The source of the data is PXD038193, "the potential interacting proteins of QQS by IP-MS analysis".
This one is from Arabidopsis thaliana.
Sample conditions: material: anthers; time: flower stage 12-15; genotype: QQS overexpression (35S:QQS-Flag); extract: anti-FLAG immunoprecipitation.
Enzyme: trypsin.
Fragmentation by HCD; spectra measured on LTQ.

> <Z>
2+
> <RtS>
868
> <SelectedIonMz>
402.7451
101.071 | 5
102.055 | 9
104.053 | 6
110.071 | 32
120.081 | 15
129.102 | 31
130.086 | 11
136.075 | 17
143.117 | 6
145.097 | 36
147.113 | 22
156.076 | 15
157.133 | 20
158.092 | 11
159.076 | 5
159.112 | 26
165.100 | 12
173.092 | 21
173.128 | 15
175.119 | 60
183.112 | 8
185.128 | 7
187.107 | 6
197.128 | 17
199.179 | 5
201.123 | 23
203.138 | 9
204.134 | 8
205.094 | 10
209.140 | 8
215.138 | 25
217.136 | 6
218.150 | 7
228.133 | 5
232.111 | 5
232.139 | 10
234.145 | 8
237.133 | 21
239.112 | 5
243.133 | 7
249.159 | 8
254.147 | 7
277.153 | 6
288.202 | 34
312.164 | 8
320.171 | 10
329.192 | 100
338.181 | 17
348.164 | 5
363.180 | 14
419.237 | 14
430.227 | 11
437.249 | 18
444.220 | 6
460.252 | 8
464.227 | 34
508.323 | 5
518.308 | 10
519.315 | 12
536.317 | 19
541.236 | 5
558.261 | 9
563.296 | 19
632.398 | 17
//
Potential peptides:
- TALATLSK - 90%
Elemental formula: C35H65N9O12
Calculated monoisotopic mass: 803.4753 Da
Precursor mass error: +0.5 ppm
Precursor neutral mass: 803.476 Da
Residues the ladder does not order: T1-A2, A4-L6
Assignments: {"y1": 147.11, "y2": 234.15, "y5": 519.32, "y6": 632.40, "b2": 173.09, "y1-H2O": 129.10, "y1-NH3": 130.09, "a2": 145.10}